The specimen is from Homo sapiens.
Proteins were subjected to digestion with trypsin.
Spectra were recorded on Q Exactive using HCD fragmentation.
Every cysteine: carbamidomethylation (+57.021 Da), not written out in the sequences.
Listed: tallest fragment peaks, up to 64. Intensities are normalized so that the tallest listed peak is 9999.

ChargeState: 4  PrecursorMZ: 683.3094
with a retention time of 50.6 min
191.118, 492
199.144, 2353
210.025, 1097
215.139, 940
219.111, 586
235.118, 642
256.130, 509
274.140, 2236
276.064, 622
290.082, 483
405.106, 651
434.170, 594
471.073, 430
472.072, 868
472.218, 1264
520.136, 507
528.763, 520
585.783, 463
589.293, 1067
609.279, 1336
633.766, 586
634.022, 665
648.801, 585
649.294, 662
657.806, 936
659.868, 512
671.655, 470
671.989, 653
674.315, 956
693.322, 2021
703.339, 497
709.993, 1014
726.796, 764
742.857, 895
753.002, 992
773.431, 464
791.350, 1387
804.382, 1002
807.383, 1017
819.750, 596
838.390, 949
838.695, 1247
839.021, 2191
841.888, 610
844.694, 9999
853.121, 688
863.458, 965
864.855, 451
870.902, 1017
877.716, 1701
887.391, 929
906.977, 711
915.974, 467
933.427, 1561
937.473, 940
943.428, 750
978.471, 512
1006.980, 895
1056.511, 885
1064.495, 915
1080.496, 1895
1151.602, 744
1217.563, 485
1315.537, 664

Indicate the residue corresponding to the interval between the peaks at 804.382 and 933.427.
Gap 129.045: glutamate (E), residue mass 129.043.

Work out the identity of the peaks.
[(703.339, "y6+"), (804.382, "y7+"), (933.427, "y8+"), (1080.496, "y9+"), (1217.563, "y10+"), (609.279, "y10++"), (870.902, "y15++"), (978.471, "y17++"), (1006.980, "y18++"), (671.655, "y18+++"), (1064.495, "y19++"), (709.993, "y19+++"), (753.002, "y20+++"), (791.350, "y21+++"), (844.694, "y22+++"), (877.716, "y23+++"), (199.144, "b2+"), (276.064, "int(CD)"), (405.106, "int(CDE)"), (520.136, "int(CDEN(deam))"), (671.989, "y18+++ M+1")]

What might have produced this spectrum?
* VVCDEN(deam)GSKGYGFVHFETQEAAER (highly likely, 95%)

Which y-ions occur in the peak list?
y6, y7, y8, y9, y10, y15, y17, y18, y19, y20, y21, y22 and y23.